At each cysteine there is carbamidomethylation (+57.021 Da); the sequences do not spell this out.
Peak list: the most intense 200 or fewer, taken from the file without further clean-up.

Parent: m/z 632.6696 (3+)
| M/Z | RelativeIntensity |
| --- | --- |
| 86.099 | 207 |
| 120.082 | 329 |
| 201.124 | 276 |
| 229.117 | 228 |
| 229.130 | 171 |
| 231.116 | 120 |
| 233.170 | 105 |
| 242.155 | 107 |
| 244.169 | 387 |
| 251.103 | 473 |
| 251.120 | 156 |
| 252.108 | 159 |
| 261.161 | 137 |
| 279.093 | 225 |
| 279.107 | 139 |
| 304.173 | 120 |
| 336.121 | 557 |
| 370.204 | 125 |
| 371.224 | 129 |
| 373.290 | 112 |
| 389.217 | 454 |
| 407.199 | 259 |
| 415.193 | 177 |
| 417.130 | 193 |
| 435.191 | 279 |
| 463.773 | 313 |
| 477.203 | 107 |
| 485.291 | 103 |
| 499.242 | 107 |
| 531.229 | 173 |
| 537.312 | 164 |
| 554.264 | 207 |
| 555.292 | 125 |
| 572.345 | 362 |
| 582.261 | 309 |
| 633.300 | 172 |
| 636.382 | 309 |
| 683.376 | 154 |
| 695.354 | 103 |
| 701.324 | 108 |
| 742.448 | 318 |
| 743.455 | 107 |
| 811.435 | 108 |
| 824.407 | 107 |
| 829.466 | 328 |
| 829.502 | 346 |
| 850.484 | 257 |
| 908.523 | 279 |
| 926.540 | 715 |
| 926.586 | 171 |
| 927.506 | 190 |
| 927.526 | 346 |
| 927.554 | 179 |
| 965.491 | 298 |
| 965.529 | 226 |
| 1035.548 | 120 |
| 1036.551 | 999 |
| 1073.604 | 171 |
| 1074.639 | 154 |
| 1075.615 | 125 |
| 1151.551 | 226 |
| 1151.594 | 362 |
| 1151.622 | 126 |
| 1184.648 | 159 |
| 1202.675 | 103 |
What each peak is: 244.169 y2 +PK | 572.345 y6 | 742.448 y8 +GL | 926.540 y10 +PS | 463.773 y10^2 | 1073.604 y11 +F | 537.312 y11^2 | 336.121 b3 +DYG | 435.191 b4 +V | 582.261 b5 +F | 695.354 b6 +I | 908.523 y10-H2O | 1184.648 y12-NH3 | 251.103 a2 | 407.199 a4 | 554.264 a5 | 86.099 imm(L/I) | 120.082 imm(F) | 252.108 a2 iso1 | 743.455 y8 iso1
Top candidate: DYGVFIQFPSGLSGLAPK [confident, 99%]
Chemical formula: C90H134N20O25
Precursor mass error: +2.1 ppm
Share of listed intensity explained: 39%
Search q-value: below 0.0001
Species: Homo sapiens

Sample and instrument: The material is from Homo sapiens. Sample details: strain: 585A1 induced pluripotent stem cell line; material: cells. Digestion enzyme: trypsin. Instrument of acquisition: TripleTOF 5600.